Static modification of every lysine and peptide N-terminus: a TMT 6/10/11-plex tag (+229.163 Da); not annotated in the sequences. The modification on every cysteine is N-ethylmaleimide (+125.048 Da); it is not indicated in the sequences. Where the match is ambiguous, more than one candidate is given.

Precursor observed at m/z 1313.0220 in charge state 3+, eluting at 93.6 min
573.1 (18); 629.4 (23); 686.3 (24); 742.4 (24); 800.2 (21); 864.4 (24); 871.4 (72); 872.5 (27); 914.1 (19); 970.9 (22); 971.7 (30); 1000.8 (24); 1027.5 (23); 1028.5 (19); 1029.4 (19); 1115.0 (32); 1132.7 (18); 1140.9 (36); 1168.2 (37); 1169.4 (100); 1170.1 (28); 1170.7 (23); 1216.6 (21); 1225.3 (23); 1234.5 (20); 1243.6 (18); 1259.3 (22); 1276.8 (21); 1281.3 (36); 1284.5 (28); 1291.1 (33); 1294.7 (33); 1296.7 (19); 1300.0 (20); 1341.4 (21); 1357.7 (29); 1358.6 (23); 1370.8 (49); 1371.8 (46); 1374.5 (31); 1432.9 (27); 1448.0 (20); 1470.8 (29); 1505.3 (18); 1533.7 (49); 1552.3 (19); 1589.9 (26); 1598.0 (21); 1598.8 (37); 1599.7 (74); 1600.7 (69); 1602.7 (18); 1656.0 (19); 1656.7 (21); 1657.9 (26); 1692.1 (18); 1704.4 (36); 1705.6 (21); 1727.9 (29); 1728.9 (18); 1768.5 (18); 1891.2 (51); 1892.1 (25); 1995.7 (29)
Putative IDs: {"GDINIEGPSMNIEGPELN(+0.98)VECPEGSLKGPK": "60%", "GDINIEGPSMN(+0.98)IEGPELNVECPEGSLKGPK": "15%", "GDINIEGPSMNIEGPELNVECPEGSLKGPK with an M+1 precursor": "5%"}
Ion assignments for the first candidate: y5 (1000.8), y7++ (573.1), y9 (1370.8), y10 (1598.8), y11 (1727.9), y11++ (864.4), y12++ (914.1), y16++ (1140.9), y17++ (1169.4), y18++ (1234.5), y19++ (1291.1), y23++ (1505.3), y24++ (1533.7), y28++ (1768.5), b4 (629.4), b5 (742.4), b6 (871.4), b10 (1243.6), b11 (1357.7), b12 (1470.8), b13 (1599.7), b14 (1656.7), b21++ (1284.5), b27++ (1704.4), y18-H2O++ (1225.3), y13++ or y22+++ (971.7), b6 isotope (872.5), b11 isotope (1358.6), y9 isotope (1371.8), b13 isotope (1600.7), y11 isotope (1728.9)

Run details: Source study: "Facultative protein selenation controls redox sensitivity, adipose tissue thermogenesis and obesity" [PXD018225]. Species: Mus musculus. Tissue homogenized with TCEP and iodoacetamide or NEM alkylation, LysC/trypsin digestion, C18 SPE; nanoLC C18 180 min gradient, data-dependent MS/MS on Orbitrap (Fusion/Velos), some experiments with TMT SPS-MS3 quantitation. Protease for the digest: trypsin. Instrument = LTQ Orbitrap Velos; fragmentation = CID. MS2 resolution: low (0.5 m/z tolerance).